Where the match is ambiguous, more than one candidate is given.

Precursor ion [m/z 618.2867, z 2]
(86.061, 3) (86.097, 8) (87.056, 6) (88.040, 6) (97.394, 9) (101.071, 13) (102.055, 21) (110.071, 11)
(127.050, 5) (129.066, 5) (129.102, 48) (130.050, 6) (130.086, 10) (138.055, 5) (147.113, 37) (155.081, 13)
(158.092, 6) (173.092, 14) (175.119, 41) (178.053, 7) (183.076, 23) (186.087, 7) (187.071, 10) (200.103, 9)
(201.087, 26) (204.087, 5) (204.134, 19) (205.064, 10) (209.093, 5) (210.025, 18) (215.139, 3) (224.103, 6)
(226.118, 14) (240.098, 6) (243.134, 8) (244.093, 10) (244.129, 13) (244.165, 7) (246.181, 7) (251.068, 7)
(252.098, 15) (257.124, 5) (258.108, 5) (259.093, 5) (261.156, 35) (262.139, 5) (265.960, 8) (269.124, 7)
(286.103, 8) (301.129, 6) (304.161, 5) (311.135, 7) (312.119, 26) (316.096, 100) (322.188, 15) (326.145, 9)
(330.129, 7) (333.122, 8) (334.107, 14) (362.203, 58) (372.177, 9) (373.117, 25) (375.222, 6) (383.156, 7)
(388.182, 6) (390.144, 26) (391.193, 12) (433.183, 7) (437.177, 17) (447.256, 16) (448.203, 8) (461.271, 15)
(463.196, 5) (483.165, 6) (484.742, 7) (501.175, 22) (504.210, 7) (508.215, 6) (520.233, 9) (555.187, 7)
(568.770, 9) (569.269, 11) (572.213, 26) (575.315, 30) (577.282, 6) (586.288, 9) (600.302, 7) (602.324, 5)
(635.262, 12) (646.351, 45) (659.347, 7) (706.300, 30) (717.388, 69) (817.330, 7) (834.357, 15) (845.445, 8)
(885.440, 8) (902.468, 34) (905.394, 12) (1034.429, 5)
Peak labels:
mz,ion
147.113,y1
261.156,y2
362.203,y3
461.271,y4
575.315,y5
646.351,y6
717.388,y7
845.445,y8
902.468,y9
187.071,b2
334.107,b3
129.102,y1-H2O
130.086,y1-NH3
244.129,y2-NH3
885.440,y9-NH3
316.096,b3-H2O
373.117,b4-H2O
501.175,b5-H2O
572.213,b6-H2O
102.055,a1
586.288,parent-CH4SO++
158.092,int(GQ-CO)
186.087,int(GQ)
200.103,int(QA)
205.064,int(GM[Oxidation])
257.124,int(GQA)
333.122,int(M[Oxidation]GQ)
390.144,int(GM[Oxidation]GQ)
87.056,imm. N
101.071,imm. Q
Ranking:
#1 EGM[Oxidation]GQAANVTNK [0.99]
Mods: oxidation on M3
Monoisotopic mass: 1234.5612 Da
Mass error: -1.9 ppm
Backbone bonds with an ion: 10 of 11
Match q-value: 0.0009
From protein: Urease (PLOB_00039705, A0ABN8MXF7)
Location: 319-330

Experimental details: Species of origin: Porites lobata. Conditions of this sample: material: coral fragment; extract: host S9 post-mitochondrial protein fraction, tryptic digest. Enzyme used for proteolysis: trypsin. Instrument used: Q Exactive. Fragmentation used: HCD.